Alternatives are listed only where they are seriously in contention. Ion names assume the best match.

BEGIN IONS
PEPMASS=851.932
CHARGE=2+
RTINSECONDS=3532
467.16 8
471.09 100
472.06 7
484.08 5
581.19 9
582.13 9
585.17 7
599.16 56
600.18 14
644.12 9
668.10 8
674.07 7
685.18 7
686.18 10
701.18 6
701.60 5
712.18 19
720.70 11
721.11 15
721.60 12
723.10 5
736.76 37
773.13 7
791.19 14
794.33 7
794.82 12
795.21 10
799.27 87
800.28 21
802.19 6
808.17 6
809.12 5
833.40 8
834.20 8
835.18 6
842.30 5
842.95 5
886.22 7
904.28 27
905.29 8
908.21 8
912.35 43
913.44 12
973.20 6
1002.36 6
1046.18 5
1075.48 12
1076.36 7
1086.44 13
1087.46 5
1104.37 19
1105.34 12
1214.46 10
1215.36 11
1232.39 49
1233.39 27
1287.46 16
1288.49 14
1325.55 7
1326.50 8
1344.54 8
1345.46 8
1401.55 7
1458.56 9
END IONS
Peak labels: y5 471.09, y6 +Q 599.16, y7 +I 712.18, y8 +S 799.27, y9 +I 912.35, y10 +Y 1075.48, y12 +PD 1287.46, y12++ 644.12, y13 +G 1344.54, y14 +G 1401.55, y14++ 701.18, y15++ +A 736.76, y16++ +M 802.19, b8 791.19, b9 +I 904.28, b11 +SI 1104.37, b12 +Q 1232.39, y6-H2O 581.19, y13-H2O 1326.50, b8-H2O 773.13, b9-H2O 886.22, b10-H2O 973.20, b11-H2O 1086.44, b12-H2O 1214.46, b12-NH3 1215.36, precursor-H2O++ 842.95, y5 M+1 472.06, y6 M+1 600.18, y8 M+1 800.28, b9 M+1 905.29, y9 M+1 913.44, b11-H2O M+1 1087.46, b11 M+1 1105.34, b12 M+1 1233.39, y12 M+1 1288.49, y13 M+1 1345.46
Candidate sequences:
1. VMAGGPDYISIQPGAAR - 0.99
Calculated mass: 1701.8508 Da; Cleavages seen: 11 of 16; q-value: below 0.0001; Measured neutral mass: 1701.849 Da

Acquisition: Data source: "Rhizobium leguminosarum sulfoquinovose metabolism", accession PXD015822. Source organism: Rhizobium cf. leguminosarum. Conditions of this sample: material: whole cell lysate; treatment: sulfoquinovose. The digesting enzyme was trypsin. Setup: LTQ Orbitrap Elite, CID. Expect fragment mass errors of up to 0.5 m/z.